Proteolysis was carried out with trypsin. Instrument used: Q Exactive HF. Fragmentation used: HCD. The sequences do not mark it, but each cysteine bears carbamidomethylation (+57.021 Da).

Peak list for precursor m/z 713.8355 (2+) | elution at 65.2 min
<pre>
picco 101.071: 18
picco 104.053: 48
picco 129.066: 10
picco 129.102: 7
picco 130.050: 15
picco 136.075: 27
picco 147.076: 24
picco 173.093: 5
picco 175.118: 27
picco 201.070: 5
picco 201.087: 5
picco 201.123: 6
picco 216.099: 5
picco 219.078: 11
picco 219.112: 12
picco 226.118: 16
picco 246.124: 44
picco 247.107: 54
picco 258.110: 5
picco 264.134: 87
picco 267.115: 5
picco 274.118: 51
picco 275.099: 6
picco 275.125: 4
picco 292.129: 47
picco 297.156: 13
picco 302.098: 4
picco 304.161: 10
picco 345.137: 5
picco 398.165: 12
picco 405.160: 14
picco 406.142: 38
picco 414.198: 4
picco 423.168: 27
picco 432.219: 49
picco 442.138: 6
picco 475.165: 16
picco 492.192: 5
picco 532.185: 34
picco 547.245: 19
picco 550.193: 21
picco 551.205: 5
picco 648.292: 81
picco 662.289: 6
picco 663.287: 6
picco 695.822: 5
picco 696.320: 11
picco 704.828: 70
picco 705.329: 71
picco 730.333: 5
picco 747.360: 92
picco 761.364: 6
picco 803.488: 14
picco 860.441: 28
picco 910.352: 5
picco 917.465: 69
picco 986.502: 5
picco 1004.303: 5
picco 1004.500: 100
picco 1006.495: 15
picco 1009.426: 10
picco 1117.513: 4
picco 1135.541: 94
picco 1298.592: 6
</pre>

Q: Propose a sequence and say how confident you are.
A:
1) QYMSGLVTDQER, 0.99

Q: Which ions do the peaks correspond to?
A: {"y9": 1004.50, "y10": 1135.54, "y6": 747.36, "a2": 264.13, "y5": 648.29, "precursor-H2O^2 iso1": 705.33, "precursor-H2O^2": 704.83, "y8": 917.47, "b2-H2O": 274.12, "y3": 432.22, "immonium M": 104.05, "b2": 292.13, "b3-NH3": 406.14, "y7": 860.44, "y1": 175.12, "b3": 423.17, "immonium Y": 136.08, "b5-NH3": 550.19, "y4": 547.25, "a1": 101.07, "b3-H2O": 405.16, "internal MS": 219.08, "y2": 304.16, "b6-H2O": 662.29, "b2-NH3": 275.10, "internal VT": 201.12, "b7-H2O": 761.36, "y11": 1298.59, "y6-NH3": 730.33, "internal QE": 258.11, "internal TDQ": 345.14, "b4-H2O": 492.19, "internal MS-H2O": 201.07}

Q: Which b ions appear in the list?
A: b2 and b3.